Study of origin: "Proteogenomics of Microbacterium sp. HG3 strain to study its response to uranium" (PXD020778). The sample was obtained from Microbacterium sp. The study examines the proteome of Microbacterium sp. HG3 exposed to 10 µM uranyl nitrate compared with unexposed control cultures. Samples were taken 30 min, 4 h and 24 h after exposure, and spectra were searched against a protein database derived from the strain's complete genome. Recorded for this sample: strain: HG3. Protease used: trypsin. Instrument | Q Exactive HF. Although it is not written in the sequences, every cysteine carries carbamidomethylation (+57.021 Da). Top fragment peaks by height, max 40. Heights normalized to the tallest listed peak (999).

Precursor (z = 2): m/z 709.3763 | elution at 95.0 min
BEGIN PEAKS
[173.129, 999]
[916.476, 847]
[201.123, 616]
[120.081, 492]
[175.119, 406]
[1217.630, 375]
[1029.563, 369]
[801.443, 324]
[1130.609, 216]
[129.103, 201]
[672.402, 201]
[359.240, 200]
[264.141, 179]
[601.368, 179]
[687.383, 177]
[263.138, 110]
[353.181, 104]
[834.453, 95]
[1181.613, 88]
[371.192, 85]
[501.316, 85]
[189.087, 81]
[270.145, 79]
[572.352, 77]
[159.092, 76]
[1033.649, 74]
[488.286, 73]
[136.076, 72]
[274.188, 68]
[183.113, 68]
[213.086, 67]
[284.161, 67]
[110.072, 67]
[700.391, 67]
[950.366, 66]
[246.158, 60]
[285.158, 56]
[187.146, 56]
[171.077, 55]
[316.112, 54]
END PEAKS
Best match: SLSTIDEALEALR
Conf.: probable, 90%
Theoretical neutral mass: 1416.7460 Da; Precursor error: -5.6 ppm; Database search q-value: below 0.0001
Identified fragments:
173.129	a2
916.476	y8
201.123	b2
175.119	y1
1217.630	y11
1029.563	y9
801.443	y7
1130.609	y10
672.402	y6
359.240	y3
601.368	y5
371.192	b4-H2O
189.087	internal ST
270.145	b3-H2O
488.286	y4
183.113	b2-H2O
171.077	internal ST-H2O
316.112	internal DEA